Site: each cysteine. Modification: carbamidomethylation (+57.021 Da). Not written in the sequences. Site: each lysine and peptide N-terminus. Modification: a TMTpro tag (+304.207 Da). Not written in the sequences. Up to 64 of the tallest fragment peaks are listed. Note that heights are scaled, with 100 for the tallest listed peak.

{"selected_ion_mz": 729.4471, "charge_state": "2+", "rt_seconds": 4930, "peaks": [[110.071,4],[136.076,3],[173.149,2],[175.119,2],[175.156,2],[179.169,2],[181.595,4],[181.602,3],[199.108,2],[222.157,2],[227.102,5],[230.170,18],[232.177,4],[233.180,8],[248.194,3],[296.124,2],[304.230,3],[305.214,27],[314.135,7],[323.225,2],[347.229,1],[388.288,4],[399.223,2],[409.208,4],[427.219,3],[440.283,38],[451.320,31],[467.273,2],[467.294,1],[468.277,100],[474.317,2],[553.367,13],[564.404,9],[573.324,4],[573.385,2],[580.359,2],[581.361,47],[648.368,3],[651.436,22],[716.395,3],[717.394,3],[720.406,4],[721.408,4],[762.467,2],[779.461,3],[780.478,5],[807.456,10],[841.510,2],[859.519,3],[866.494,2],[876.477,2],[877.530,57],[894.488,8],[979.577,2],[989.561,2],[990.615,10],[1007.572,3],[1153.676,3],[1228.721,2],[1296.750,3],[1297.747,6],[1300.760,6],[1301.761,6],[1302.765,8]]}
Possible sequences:
#1 YLPESLK (very high, 99%)
Explained intensity: 76% | Cleavages seen: 6 of 6 | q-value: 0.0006 | Order not fixed by the main ion series: none
What each peak is: y1 at 451.320; y2 at 564.404; y3 at 651.436; y4 at 780.478; y5 at 877.530; y6 at 990.615; b1 at 468.277; b2 at 581.361; b4 at 807.456; b5 at 894.488; b6 at 1007.572; y4-H2O at 762.467; y5-H2O at 859.519; b5-H2O at 876.477; b6-H2O at 989.561; a1 at 440.283; a2 at 553.367; a4 at 779.461; a5 at 866.494; a6 at 979.577; internal PE-CO at 199.108; internal PE at 227.102; internal PES-H2O at 296.124; internal PES at 314.135; internal LPES at 427.219; Y immonium at 136.076; cleaved tag at 305.214

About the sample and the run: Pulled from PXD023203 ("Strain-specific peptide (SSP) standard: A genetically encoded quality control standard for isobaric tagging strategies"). The biological material was derived from Mus musculus. Sample conditions: material: liver; mixed channels: liver from 8 mouse strains (129S1/SvImJ, A/J, C57BL/6J, CAST/EiJ, NOD/ShiLtJ, NZO/HlLtJ, PWK/PhJ, WSB/EiJ). Protein digestion was performed with trypsin. MS2 spectra: HCD, acquired on Orbitrap Eclipse.